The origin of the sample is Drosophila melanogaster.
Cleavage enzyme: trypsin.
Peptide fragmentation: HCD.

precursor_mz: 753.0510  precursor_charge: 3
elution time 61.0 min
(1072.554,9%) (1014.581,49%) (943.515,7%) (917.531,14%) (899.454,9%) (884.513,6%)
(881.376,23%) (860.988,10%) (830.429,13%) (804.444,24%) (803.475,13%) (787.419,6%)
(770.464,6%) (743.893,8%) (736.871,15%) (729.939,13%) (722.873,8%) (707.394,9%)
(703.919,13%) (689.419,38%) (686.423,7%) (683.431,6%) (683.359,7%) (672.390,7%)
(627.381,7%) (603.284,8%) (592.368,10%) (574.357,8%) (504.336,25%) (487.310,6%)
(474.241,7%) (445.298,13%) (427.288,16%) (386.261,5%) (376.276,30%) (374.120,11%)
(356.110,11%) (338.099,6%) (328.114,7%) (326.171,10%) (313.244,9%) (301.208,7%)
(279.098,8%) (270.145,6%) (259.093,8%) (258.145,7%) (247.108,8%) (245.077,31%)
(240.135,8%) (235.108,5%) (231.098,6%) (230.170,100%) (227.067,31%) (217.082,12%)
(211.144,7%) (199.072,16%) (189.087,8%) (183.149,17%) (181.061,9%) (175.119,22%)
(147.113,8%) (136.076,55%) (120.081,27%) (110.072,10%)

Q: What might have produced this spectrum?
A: EDEYDFSK[TMT6plex]PLDGQQK[TMT6plex]
Confidence: 99%

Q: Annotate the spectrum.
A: 120.081 -> immonium F, 136.076 -> immonium Y, 183.149 -> int(PL-CO), 211.144 -> int(PL), 217.082 -> a(2), 227.067 -> b(2)-H2O, 230.170 -> intact tag, 235.108 -> int(FS), 245.077 -> b(2), 279.098 -> int(YD), 326.171 -> int(PLD), 356.110 -> b(3)-H2O, 374.120 -> b(3), 376.276 -> y(1), 427.288 -> int(SK[TMT6plex]-H2O), 445.298 -> int(SK[TMT6plex]), 487.310 -> y(2)-NH3, 504.336 -> y(2), 574.357 -> int(FSK[TMT6plex]-H2O), 592.368 -> int(FSK[TMT6plex]), 672.390 -> y(4)-NH3, 683.431 -> int(K[TMT6plex]PLD), 686.423 -> y(8)(2+), 689.419 -> y(4), 707.394 -> int(DFSK[TMT6plex]), 729.939 -> y(9)(2+), 787.419 -> y(5)-NH3, 803.475 -> y(10)(2+), 804.444 -> y(5), 860.988 -> y(11)(2+), 917.531 -> y(6), 1014.581 -> y(7)